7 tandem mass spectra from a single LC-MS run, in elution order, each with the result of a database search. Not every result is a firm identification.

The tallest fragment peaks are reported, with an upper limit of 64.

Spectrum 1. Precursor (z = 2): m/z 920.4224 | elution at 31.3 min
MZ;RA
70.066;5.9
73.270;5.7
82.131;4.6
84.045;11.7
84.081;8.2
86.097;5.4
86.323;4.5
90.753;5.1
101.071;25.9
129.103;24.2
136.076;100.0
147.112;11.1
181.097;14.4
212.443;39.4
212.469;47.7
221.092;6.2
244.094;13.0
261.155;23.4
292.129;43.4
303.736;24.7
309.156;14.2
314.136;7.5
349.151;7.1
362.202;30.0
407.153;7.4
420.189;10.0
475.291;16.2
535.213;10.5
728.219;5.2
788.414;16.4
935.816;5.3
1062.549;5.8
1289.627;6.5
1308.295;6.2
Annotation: {"70.066": "imm(P)", "84.045": "imm(Q-NH3)", "84.081": "imm(K-NH3)", "86.097": "imm(L/I)", "101.071": "a2", "129.103": "y1-H2O", "136.076": "imm(Y)", "147.112": "y1", "221.092": "int. GY", "244.094": "int. QD", "261.155": "y2", "292.129": "b3", "314.136": "int. PTD", "349.151": "int. GYQ", "362.202": "y3", "407.153": "int. YQD", "420.189": "b4", "475.291": "y4", "535.213": "b5", "788.414": "y7"}
Putative peptide: AGYQDGSQSGTPTDLTNK [very likely]
Modified residues: none
Formula: C75H118N22O32
Stretches of unproven order: A1-Y3, G6-T11, P12-D14

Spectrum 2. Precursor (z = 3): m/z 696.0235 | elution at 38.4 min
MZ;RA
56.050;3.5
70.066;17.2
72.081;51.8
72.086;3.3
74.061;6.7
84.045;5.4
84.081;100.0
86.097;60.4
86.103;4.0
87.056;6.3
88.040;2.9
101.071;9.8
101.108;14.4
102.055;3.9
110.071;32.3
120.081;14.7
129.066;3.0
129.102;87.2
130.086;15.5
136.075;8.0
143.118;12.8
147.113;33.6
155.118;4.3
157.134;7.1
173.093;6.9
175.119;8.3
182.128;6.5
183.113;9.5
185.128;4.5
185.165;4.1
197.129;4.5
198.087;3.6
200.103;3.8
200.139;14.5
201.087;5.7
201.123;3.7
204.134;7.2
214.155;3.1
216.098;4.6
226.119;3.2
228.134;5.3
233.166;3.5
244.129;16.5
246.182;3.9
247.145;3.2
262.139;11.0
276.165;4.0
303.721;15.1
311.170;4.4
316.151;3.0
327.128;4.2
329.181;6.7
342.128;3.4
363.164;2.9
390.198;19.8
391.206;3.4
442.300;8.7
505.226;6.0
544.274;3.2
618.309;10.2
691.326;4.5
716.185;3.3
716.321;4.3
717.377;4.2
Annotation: {"72.081": "imm(V)", "74.061": "y1^2", "84.045": "imm(E-H2O)", "84.081": "imm(K-NH3)", "86.097": "imm(L/I)", "87.056": "imm(N)", "88.040": "imm(D)", "101.071": "int. GA-CO", "101.108": "a1", "102.055": "imm(E)", "110.071": "imm(H)", "120.081": "imm(F)", "129.066": "int. GA", "129.102": "y1-H2O", "130.086": "y1-NH3", "147.113": "y1", "173.093": "int. AE-CO", "182.128": "b2-H2O", "183.113": "b2-NH3", "198.087": "int. TN-H2O", "200.139": "b2", "201.087": "int. AE", "201.123": "int. VT", "216.098": "int. TN", "244.129": "y2-H2O", "262.139": "y2", "311.170": "b3-H2O", "316.151": "y3-NH3", "329.181": "b3", "363.164": "int. GSAF", "390.198": "y4", "505.226": "y5", "544.274": "b6", "618.309": "y6", "717.377": "y7"}
Putative peptide: KAEGSAFIVTNNHVIDGADK [very likely]
Modified residues: none
Formula: C90H144N26O31
Stretches of unproven order: K1-A2, G4-A6, F7-H13, G17-A18

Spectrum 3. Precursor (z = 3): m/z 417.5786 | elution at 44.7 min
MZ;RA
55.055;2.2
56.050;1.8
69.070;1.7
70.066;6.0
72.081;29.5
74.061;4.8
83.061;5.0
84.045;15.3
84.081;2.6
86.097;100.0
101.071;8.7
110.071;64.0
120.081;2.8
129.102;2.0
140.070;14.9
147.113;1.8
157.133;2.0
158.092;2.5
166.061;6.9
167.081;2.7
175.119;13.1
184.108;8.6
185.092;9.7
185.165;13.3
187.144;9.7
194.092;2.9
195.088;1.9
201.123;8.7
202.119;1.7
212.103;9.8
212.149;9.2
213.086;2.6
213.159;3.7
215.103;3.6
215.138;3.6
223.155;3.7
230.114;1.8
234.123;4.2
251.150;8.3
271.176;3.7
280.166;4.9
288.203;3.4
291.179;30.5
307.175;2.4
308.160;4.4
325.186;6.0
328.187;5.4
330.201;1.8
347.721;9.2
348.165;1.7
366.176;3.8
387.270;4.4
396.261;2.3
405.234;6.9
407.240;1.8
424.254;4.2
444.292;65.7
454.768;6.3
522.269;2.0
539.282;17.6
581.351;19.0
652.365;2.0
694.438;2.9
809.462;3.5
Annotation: {"72.081": "imm(V)", "74.061": "imm(T)", "84.045": "imm(Q-NH3)", "86.097": "imm(L/I)", "101.071": "a1", "110.071": "imm(H)", "158.092": "y1-NH3", "175.119": "y1", "185.165": "int. LV-CO", "187.144": "int. TL-CO", "195.088": "int. HG", "202.119": "a2", "212.103": "b2-H2O", "213.086": "b2-NH3", "213.159": "int. LV", "215.103": "int. VD", "215.138": "int. TL", "223.155": "int. IH-CO", "230.114": "b2", "251.150": "int. IH", "271.176": "y2-NH3", "288.203": "y2", "291.179": "y5^2", "325.186": "b3-H2O", "328.187": "int. LVD", "347.721": "y6^2", "366.176": "int. DIH", "387.270": "y3", "405.234": "y7^2", "407.240": "int. IHGV", "424.254": "b4-H2O", "444.292": "y4", "454.768": "y8^2", "539.282": "b5-H2O", "581.351": "y5", "652.365": "b6-H2O", "694.438": "y6", "809.462": "y7"}
Putative peptide: QTLVDIHGVIR [near certain]
Modified residues: none
Formula: C55H95N17O16
Stretches of unproven order: Q1-T2

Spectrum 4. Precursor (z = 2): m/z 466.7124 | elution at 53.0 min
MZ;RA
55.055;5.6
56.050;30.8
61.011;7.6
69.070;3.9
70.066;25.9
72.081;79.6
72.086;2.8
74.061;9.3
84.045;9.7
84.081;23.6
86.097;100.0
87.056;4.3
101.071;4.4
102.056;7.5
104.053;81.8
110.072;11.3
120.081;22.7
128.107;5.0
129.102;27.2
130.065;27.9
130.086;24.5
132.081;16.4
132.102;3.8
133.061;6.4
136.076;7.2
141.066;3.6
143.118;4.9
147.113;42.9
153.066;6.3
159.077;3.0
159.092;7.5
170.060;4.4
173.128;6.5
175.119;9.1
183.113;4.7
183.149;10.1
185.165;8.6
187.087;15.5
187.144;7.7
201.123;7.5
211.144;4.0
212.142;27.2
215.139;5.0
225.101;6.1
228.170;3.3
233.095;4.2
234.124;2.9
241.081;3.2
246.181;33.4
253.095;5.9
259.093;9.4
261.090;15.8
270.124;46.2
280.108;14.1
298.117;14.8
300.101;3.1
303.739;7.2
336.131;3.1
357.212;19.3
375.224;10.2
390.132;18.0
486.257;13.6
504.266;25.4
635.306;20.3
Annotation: {"72.081": "imm(V)", "84.045": "a1", "84.081": "imm(K-NH3)", "101.071": "imm(Q)", "102.056": "imm(E)", "104.053": "imm(M)", "129.102": "y1-H2O", "130.086": "y1-NH3", "147.113": "y1", "159.092": "imm(W)", "228.170": "y2-H2O", "233.095": "int. ME-CO", "241.081": "int. EE-H2O", "246.181": "y2", "259.093": "int. EE", "261.090": "int. ME", "270.124": "a2", "280.108": "b2-H2O", "298.117": "b2", "357.212": "y3-H2O", "375.224": "y3", "390.132": "int. MEE", "486.257": "y4-H2O", "504.266": "y4", "635.306": "y5"}
Putative peptide: [Gln->pyro-Glu]-QWMEEVK [near certain]
Modified residues: cyclisation to pyroglutamate on the N-terminus
Formula: C42H61N9O13S
Taxon: Fructobacillus tropaeoli
Stretches of unproven order: Q1-W2

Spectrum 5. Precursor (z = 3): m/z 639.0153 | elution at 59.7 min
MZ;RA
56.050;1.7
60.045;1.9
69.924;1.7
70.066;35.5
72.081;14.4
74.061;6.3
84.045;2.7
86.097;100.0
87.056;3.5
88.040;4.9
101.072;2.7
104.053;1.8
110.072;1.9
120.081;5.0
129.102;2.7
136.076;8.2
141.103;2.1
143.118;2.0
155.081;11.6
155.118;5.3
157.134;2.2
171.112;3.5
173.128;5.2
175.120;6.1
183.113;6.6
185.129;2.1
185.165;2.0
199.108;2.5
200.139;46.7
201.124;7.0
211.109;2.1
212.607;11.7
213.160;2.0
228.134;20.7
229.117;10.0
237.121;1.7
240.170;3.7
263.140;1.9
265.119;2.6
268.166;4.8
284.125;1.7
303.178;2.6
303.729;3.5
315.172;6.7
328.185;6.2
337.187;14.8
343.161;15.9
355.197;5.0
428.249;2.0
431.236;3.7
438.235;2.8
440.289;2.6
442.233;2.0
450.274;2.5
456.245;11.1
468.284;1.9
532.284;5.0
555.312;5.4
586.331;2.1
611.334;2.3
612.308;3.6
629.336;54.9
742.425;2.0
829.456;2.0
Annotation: {"60.045": "imm(S)", "70.066": "imm(P)", "72.081": "imm(V)", "74.061": "imm(T)", "84.045": "imm(Q-NH3)", "86.097": "imm(L/I)", "87.056": "a1", "88.040": "imm(D)", "101.072": "imm(Q)", "136.076": "imm(Y)", "143.118": "int. GL-CO", "155.081": "int. PG", "171.112": "int. GL", "173.128": "int. LS-CO", "175.120": "y1", "183.113": "int. LS-H2O", "185.165": "int. LV-CO", "199.108": "int. TP", "200.139": "a2", "201.124": "int. LS", "211.109": "b2-NH3", "213.160": "int. LV", "228.134": "b2", "229.117": "int. ID", "237.121": "int. YT-CO", "263.140": "int. VY", "265.119": "int. YT", "268.166": "int. PGL", "303.178": "y2", "315.172": "y5^2", "328.185": "int. DLV", "343.161": "b3", "355.197": "int. PGLS", "428.249": "a4", "431.236": "y3", "438.235": "b4-H2O", "456.245": "b4", "468.284": "int. PGLSL", "532.284": "y4", "555.312": "b5", "612.308": "y5-NH3", "629.336": "y5", "742.425": "y6", "829.456": "y7"}
Putative peptide: NIDLVYTPGLSLPTQQR [near certain]
Modified residues: none
Formula: C85H139N23O27
Taxon: Fructobacillus tropaeoli
Stretches of unproven order: N1-I2, Y6-L10

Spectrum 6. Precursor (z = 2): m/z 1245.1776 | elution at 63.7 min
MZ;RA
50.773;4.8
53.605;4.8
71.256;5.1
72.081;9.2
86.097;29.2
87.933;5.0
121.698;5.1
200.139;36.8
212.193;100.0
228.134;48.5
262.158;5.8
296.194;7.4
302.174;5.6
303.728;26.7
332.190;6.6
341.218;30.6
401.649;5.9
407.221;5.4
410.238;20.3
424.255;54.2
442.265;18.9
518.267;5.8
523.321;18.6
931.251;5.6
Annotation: {"72.081": "imm(V)", "86.097": "imm(L/I)", "200.139": "a2", "228.134": "b2", "332.190": "y4", "341.218": "b3", "424.255": "b4-H2O", "442.265": "b4", "518.267": "y5", "523.321": "b5-H2O"}
Putative peptide: NLITVPTVGTTIPHEVLGEWAGGK [toss-up]

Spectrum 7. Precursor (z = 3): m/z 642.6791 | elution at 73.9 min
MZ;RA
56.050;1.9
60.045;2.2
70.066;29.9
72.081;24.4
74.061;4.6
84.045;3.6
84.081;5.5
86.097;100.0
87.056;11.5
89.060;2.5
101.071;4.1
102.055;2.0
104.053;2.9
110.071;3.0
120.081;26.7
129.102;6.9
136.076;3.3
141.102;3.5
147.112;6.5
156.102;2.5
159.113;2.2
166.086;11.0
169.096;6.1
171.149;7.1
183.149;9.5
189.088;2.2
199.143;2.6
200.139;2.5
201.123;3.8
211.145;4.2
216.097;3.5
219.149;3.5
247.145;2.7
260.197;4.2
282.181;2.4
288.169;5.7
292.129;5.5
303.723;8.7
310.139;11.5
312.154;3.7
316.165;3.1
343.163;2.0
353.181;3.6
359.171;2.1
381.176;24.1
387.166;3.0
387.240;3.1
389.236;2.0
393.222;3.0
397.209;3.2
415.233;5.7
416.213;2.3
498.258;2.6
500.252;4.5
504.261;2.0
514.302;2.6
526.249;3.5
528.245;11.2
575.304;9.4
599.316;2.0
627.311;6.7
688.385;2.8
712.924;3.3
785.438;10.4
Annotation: {"60.045": "imm(S)", "70.066": "imm(P)", "72.081": "imm(V)", "74.061": "y1^2", "84.045": "a1", "84.081": "imm(K-NH3)", "86.097": "imm(L/I)", "87.056": "imm(N)", "101.071": "imm(Q)", "102.055": "imm(E)", "120.081": "imm(F)", "129.102": "y1-H2O", "141.102": "int. PA-CO", "147.112": "y1", "169.096": "int. PA", "171.149": "int. VV-CO", "183.149": "int. LP-CO", "189.088": "int. ST", "199.143": "int. VV", "211.145": "int. LP", "216.097": "int. TN", "219.149": "int. FV-CO", "247.145": "int. FV", "260.197": "y2", "282.181": "int. PIA", "292.129": "b3-H2O", "310.139": "b3", "316.165": "int. PAF", "353.181": "a4", "381.176": "b4", "389.236": "y3", "393.222": "y7^2", "397.209": "int. PIAD", "415.233": "int. PAFV", "416.213": "int. STNL", "500.252": "a5", "504.261": "y4", "514.302": "int. PAFVV", "526.249": "int. PIADE", "528.245": "b5", "575.304": "y5", "599.316": "a6", "627.311": "b6", "688.385": "y6", "785.438": "y7"}
Putative peptide: [Gln->pyro-Glu]-QTPAFVVSTNLPIADELK [near certain]
Modified residues: cyclisation to pyroglutamate on the N-terminus
Formula: C88H140N20O28
Taxon: Fructobacillus tropaeoli
Stretches of unproven order: Q1-P3, V7-L11

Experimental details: Sample species: Fructobacillus tropaeoli. The sample: strain: CRL 2034; material: cell-free extract; medium: MRSf; time: 24 h growth; extract: size-exclusion chromatography selenium peak fraction, trypsin digest. Digestion: trypsin. Acquisition details: instrument Q Exactive HF, fragmentation HCD.